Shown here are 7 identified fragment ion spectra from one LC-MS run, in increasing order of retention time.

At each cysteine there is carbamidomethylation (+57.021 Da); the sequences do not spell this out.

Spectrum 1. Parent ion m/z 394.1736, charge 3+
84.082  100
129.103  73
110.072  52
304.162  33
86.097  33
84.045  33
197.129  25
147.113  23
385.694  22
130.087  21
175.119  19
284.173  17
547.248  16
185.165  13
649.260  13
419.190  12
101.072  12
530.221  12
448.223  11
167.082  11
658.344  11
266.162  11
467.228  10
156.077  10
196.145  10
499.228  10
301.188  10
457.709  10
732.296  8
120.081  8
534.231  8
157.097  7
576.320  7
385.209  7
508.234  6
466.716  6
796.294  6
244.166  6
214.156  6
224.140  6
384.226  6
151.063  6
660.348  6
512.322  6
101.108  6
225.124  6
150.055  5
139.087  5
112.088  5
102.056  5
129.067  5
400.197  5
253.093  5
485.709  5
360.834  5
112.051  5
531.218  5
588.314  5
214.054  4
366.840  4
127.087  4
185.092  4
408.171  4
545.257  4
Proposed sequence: TM(ox)DRFDDHK
Est. probability: 0.90
Formula: C48H73N15O18S; Calculated mass: 1179.4979 Da; Observed mass: 1179.499 Da; Order not fixed by the main ion series: T1-M2, D3-D7
Assignments:
| m/z | ion |
|---|---|
| 84.082 | imm. K-NH3 |
| 101.108 | imm. K |
| 110.072 | imm. H |
| 112.088 | imm. R-NH3 |
| 120.081 | imm. F |
| 129.103 | y1-H2O |
| 130.087 | y1-NH3 |
| 147.113 | y1 |
| 185.092 | b2-CH4SO |
| 266.162 | y2-H2O |
| 284.173 | y2 |
| 400.197 | y6-H2O^2+ |
| 457.709 | y7-H2O^2+ |
| 466.716 | y7^2+ |
| 531.218 | y8-H2O^2+ |

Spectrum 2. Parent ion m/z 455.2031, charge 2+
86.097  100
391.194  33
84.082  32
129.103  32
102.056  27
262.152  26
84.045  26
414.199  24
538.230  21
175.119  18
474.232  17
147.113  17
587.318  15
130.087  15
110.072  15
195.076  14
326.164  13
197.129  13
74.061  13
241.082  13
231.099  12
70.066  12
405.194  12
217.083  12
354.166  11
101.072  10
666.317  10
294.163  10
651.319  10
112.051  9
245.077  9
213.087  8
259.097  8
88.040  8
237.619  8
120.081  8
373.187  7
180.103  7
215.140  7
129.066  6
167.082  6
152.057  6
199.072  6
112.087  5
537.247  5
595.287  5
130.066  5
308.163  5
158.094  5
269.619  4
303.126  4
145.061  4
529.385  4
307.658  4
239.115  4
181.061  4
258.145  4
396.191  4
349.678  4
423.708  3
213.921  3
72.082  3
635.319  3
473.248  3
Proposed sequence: EELM(ox)ESR
Est. probability: 0.99
Formula: C35H60N10O16S; Calculated mass: 908.3909 Da; Observed mass: 908.392 Da; Order not fixed by the main ion series: none
Assignments:
| m/z | ion |
|---|---|
| 84.045 | imm. E-H2O |
| 86.097 | imm. L/I |
| 102.056 | a1 |
| 112.087 | imm. R-NH3 |
| 158.094 | y1-NH3 |
| 175.119 | y1 |
| 231.099 | a2 |
| 237.619 | y4-CH4SO^2+ |
| 241.082 | b2-H2O |
| 259.097 | b2 |
| 262.152 | y2 |
| 269.619 | y4^2+ |
| 294.163 | y5-CH4SO^2+ |
| 326.164 | y5^2+ |
| 354.166 | b3-H2O |
| 373.187 | y3-H2O |
| 391.194 | y3 |
| 474.232 | y4-CH4SO |
| 538.230 | y4 |
| 587.318 | y5-CH4SO |
| 651.319 | y5 |

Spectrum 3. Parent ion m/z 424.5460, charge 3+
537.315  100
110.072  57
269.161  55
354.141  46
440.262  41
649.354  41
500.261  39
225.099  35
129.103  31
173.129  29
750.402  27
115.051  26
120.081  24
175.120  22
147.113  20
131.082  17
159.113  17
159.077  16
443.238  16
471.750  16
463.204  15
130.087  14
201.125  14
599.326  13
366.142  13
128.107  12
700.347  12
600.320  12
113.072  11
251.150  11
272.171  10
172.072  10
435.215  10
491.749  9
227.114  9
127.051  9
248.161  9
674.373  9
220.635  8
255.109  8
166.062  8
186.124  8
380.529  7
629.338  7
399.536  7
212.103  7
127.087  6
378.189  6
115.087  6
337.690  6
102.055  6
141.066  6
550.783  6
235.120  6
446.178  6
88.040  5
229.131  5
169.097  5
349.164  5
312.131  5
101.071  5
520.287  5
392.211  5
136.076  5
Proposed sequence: GGGTGGPNHPPAPR
Est. probability: 0.99
Formula: C53H82N20O17; Calculated mass: 1270.6167 Da; Observed mass: 1270.616 Da; Order not fixed by the main ion series: P7-N8, P11-A12
Assignments:
| m/z | ion |
|---|---|
| 110.072 | imm. H |
| 115.051 | b2 |
| 131.082 | GT-CO internal |
| 141.066 | GT-H2O internal |
| 159.077 | GT internal |
| 169.097 | PA internal |
| 172.072 | b3 |
| 175.120 | y1 |
| 212.103 | PN internal |
| 220.635 | y4^2+ |
| 235.120 | HP internal |
| 255.109 | b4-H2O |
| 269.161 | y5^2+ |
| 272.171 | y2 |
| 312.131 | b5-H2O |
| 337.690 | y6^2+ |
| 349.164 | PNH internal |
| 440.262 | y4 |
| 443.238 | y8^2+ |
| 471.750 | y9^2+ |
| 491.749 | y10-NH3^2+ |
| 500.261 | y10^2+ |
| 520.287 | y5-NH3 |
| 537.315 | y5 |
| 550.783 | y11^2+ |
| 674.373 | y6 |

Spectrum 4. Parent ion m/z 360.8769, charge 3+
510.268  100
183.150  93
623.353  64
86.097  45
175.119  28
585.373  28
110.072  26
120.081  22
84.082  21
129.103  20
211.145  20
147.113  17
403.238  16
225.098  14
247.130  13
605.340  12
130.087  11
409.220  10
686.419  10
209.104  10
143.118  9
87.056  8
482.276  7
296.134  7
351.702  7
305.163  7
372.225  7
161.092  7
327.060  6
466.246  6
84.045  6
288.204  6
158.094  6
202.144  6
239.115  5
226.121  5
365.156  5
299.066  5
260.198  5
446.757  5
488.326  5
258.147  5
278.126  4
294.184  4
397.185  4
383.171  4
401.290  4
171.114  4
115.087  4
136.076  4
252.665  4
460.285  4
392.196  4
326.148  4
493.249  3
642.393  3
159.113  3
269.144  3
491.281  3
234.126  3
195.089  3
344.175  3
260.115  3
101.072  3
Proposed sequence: VASHTPSLLR
Est. probability: 0.99
Formula: C47H81N15O14; Calculated mass: 1079.6087 Da; Observed mass: 1079.609 Da; Order not fixed by the main ion series: none
Assignments:
| m/z | ion |
|---|---|
| 86.097 | imm. L/I |
| 110.072 | imm. H |
| 143.118 | a2 |
| 158.094 | y1-NH3 |
| 171.114 | b2 |
| 175.119 | y1 |
| 258.147 | b3 |
| 278.126 | ASH-H2O internal |
| 288.204 | y2 |
| 296.134 | ASH internal |
| 326.148 | SHT internal |
| 397.185 | ASHT internal |
| 401.290 | y3 |
| 403.238 | y7-H2O^2+ |
| 446.757 | y8-H2O^2+ |
| 482.276 | y9-H2O^2+ |
| 488.326 | y4 |
| 491.281 | y9^2+ |
| 585.373 | y5 |
| 686.419 | y6 |

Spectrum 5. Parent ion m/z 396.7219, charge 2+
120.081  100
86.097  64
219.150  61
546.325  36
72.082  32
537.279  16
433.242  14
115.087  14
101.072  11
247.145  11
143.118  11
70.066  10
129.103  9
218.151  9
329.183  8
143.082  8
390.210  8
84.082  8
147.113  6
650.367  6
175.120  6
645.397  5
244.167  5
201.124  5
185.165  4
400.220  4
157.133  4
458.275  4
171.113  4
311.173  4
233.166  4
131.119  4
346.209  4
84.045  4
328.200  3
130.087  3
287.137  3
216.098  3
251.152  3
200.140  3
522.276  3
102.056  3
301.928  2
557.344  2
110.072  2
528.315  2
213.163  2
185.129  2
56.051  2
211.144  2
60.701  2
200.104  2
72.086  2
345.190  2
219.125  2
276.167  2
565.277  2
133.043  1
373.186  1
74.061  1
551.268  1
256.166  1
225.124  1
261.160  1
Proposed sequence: AALFNTR
Est. probability: 0.95
Formula: C35H57N11O10; Calculated mass: 791.4290 Da; Observed mass: 791.429 Da; Order not fixed by the main ion series: none
Assignments:
| m/z | ion |
|---|---|
| 74.061 | imm. T |
| 86.097 | imm. L/I |
| 115.087 | a2 |
| 120.081 | imm. F |
| 143.082 | b2 |
| 157.133 | AL-CO internal |
| 175.120 | y1 |
| 185.129 | AL internal |
| 216.098 | NT internal |
| 233.166 | LF-CO internal |
| 256.166 | b3 |
| 261.160 | LF internal |
| 276.167 | y2 |
| 373.186 | y3-NH3 |
| 390.210 | y3 |
| 537.279 | y4 |
| 650.367 | y5 |

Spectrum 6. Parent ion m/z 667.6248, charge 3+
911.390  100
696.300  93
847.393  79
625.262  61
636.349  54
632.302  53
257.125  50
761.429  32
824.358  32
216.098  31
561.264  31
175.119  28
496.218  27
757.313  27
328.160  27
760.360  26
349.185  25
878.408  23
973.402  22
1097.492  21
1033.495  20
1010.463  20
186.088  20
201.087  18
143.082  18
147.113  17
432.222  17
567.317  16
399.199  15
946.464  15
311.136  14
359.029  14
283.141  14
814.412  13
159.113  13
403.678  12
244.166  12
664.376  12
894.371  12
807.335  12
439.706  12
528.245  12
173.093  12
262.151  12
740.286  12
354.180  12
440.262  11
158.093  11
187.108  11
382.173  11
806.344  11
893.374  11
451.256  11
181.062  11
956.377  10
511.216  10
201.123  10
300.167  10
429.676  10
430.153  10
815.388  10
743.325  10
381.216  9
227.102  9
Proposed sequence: AANAAENDFSVSQAEM(ox)SSR
Est. probability: 0.99
Formula: C79H125N25O34S; Calculated mass: 1999.8541 Da; Observed mass: 1999.853 Da; Order not fixed by the main ion series: N7-D8
Assignments:
| m/z | ion |
|---|---|
| 143.082 | b2 |
| 158.093 | y1-NH3 |
| 159.113 | SV-CO internal |
| 173.093 | AE-CO internal |
| 175.119 | y1 |
| 186.088 | AN internal |
| 187.108 | SV internal |
| 201.087 | AE internal |
| 216.098 | SQ internal |
| 257.125 | b3 |
| 262.151 | y2 |
| 300.167 | a4 |
| 311.136 | b4-NH3 |
| 328.160 | b4 |
| 349.185 | y3 |
| 382.173 | b5-NH3 |
| 399.199 | b5 |
| 403.678 | y7-H2O^2+ |
| 432.222 | y4-CH4SO |
| 496.218 | y4 |
| 511.216 | b6-NH3 |
| 528.245 | b6 |
| 561.264 | y5-CH4SO |
| 625.262 | y5 |
| 632.302 | y6-CH4SO |
| 696.300 | y6 |
| 740.286 | b8-NH3 |
| 757.313 | b8 |
| 760.360 | y7-CH4SO |
| 806.344 | y7-H2O |
| 807.335 | y7-NH3 |
| 824.358 | y7 |
| 847.393 | y8-CH4SO |
| 893.374 | y8-H2O |
| 894.371 | y8-NH3 |
| 911.390 | y8 |
| 946.464 | y9-CH4SO |
| 973.402 | b10-H2O |
| 1010.463 | y9 |
| 1033.495 | y10-CH4SO |
| 1097.492 | y10 |

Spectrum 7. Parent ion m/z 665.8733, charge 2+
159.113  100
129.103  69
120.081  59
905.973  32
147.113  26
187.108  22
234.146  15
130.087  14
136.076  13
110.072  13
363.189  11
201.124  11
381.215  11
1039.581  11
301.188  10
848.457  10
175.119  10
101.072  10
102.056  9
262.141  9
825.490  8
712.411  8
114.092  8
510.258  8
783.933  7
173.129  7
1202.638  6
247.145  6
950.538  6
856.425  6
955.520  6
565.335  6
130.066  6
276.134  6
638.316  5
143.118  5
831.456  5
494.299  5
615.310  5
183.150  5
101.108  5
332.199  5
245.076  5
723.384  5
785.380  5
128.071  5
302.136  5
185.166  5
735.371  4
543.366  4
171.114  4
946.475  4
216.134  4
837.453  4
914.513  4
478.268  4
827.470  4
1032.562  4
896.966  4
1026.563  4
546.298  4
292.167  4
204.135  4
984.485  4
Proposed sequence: KYDVLFALFSK
Est. probability: 0.99
Formula: C66H99N13O16; Calculated mass: 1329.7333 Da; Observed mass: 1329.732 Da; Order not fixed by the main ion series: K1-Y2, D3-V4
Assignments:
| m/z | ion |
|---|---|
| 101.108 | a1 |
| 120.081 | imm. F |
| 129.103 | y1-H2O |
| 130.087 | y1-NH3 |
| 136.076 | imm. Y |
| 147.113 | y1 |
| 216.134 | y2-H2O |
| 234.146 | y2 |
| 292.167 | b2 |
| 332.199 | LFA internal |
| 381.215 | y3 |
| 494.299 | y4 |
| 565.335 | y5 |
| 712.411 | y6 |
| 825.490 | y7 |
| 837.453 | b7 |
| 950.538 | b8 |
| 1039.581 | y9 |

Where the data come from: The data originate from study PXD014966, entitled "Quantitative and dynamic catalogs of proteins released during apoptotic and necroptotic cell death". Taxonomy: Homo sapiens. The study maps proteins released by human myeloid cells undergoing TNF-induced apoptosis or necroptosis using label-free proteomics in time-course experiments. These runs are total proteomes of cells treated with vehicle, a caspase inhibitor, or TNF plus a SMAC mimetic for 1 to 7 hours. Urea denaturation and sonication, DTT reduction, iodoacetamide alkylation, LysC/trypsin overnight digestion, C18 StageTip cleanup; label-free LC-MS/MS on Orbitrap instruments. Sample conditions: treatment: vehicle (DMSO); time: 7 h; method: label-free. Cleavage enzyme: trypsin. Fragmentation used: HCD.